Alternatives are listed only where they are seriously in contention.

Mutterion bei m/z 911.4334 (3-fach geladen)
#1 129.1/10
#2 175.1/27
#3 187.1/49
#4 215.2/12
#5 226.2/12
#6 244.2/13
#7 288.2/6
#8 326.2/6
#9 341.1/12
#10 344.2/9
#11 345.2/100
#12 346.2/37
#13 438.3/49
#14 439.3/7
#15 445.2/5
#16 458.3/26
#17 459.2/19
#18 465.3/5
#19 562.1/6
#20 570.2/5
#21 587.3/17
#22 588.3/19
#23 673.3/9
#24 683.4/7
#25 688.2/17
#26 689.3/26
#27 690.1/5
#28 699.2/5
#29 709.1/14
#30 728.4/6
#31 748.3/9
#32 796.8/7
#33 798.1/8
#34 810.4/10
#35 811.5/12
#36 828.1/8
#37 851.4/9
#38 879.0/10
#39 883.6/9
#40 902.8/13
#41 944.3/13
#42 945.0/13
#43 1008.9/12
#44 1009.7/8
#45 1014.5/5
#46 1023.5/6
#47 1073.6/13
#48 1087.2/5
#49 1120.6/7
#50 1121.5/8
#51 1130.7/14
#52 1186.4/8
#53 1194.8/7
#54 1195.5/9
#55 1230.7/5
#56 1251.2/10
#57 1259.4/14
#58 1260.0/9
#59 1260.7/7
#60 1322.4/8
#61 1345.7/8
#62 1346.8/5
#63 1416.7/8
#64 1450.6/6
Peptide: TLEENEEGEGVEAPKPAAQEGEPPPK (0.99)
Molecular formula: C116H182N30O46 | Calculated mass: 2731.2824 Da | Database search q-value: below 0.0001 | Neutral mass: 2731.278 Da
Peak labels: 129.1: y1-H2O | 187.1: a2 | 215.2: b2 | 226.2: y2-H2O | 244.2: y2 | 326.2: b3-H2O | 341.1: y3 | 344.2: b3 | 438.3: y4 | 439.3: y4 M+1 | 445.2: a4 | 570.2: b5-NH3 | 587.3: b5 | 673.3: y13++ or y20+++ | 699.2: b6-NH3 | 709.1: y14++ | 798.1: b15-H2O++ | 851.4: y17++ | 1008.9: y20++ | 1014.5: b9-NH3 | 1023.5: y10 | 1073.6: y21++ | 1120.6: y11 | 1121.5: y22-H2O++ | 1130.7: y22++ | 1195.5: y23++ | 1230.7: y12-H2O | 1260.0: y24++ | 1345.7: y13 | 1346.8: y13 M+1 | 1416.7: y14

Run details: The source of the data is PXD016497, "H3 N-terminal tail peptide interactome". Material from Xenopus laevis was analysed. Conditions of this sample: material: egg extract; extract: biotinylated H3.3 N-terminal tail peptide pull-down, streptavidin beads. Protein cleavage by trypsin. Precursors were fragmented using HCD; instrument: Orbitrap Fusion. Fragment tolerance: 0.5 m/z.